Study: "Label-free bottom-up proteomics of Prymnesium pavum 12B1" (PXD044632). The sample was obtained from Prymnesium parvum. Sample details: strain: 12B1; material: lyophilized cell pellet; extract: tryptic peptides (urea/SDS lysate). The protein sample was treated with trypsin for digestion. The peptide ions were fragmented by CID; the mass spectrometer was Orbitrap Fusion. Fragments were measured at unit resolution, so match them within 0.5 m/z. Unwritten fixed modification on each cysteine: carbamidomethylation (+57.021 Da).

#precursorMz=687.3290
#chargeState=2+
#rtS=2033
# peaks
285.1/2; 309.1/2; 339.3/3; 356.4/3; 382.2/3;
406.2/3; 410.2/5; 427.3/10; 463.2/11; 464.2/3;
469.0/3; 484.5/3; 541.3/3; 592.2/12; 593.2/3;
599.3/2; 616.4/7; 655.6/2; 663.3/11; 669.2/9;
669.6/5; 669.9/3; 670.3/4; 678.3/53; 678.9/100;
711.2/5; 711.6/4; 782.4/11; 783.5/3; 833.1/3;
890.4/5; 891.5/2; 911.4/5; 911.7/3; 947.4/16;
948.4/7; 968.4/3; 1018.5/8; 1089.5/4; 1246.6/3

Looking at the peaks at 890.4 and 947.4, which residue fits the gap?
Difference 57.0, in line with glycine (G) (residue mass 57.0).

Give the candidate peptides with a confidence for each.
AAAAAAGGGLAEGCAR
Probability correct: 99%
Competing matches: -

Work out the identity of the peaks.
678.3 p-H2O 2+ | 947.4 y10 | 592.2 y5 | 463.2 y4 | 663.3 y6 | 782.4 b11 | 427.3 b6 | 1018.5 y11 | 948.4 y10 isotope | 616.4 y14 2+ | 890.4 y9 | 911.4 b12 | 410.2 b6-NH3 | 1089.5 y12 | 406.2 y3 | 593.2 y5 isotope | 541.3 b8 | 464.2 y4 isotope | 968.4 b13 | 783.5 b11 isotope | 285.1 b4 | 891.5 y9 isotope

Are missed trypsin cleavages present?
It has none.

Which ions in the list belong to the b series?
b4, b6, b8, b11, b12 and b13.

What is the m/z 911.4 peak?
The peak at m/z 911.4 comes from b12, that is, the first 12 residues (AAAAAAGGGLAE), charge 1+.